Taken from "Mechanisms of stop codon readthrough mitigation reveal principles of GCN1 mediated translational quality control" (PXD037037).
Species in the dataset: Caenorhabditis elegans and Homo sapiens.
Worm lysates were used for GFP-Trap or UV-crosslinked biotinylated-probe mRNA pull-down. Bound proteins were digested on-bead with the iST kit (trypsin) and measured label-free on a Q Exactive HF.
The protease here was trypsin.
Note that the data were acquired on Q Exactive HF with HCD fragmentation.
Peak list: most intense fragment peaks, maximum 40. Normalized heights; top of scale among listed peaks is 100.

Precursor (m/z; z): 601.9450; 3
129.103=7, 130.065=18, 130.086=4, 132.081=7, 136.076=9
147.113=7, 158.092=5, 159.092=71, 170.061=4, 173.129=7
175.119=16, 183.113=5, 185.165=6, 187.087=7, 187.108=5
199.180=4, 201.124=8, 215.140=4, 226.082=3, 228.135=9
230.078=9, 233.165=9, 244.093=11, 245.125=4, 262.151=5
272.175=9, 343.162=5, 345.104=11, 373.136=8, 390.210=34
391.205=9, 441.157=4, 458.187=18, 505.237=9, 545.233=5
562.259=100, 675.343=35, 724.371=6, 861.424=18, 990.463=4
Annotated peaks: {"y1-NH3": 158.092, "Imm-W": 159.092, "y1": 175.119, "int. NE-H2O": 226.082, "b2": 228.135, "int. ND": 230.078, "int. NE": 244.093, "y2-NH3": 245.125, "y2": 262.151, "b3": 343.162, "int. NDD": 345.104, "int. NEE": 373.136, "y3": 390.210, "b4": 458.187, "y4": 505.237, "y5-NH3": 545.233, "y5": 562.259, "y6": 675.343, "y7": 861.424, "y8": 990.463}
Interpretation: INDDINEEWIGDQSR
Confidence: 99%
Modifications: none
Molecular formula: C75H114N22O30
Calculated monoisotopic mass: 1802.8071 Da
Mass error: +3.4 ppm
Share of listed intensity explained: 73%
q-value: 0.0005
Organism: Caenorhabditis elegans
Order taken from the database: I1-N2, I5-E7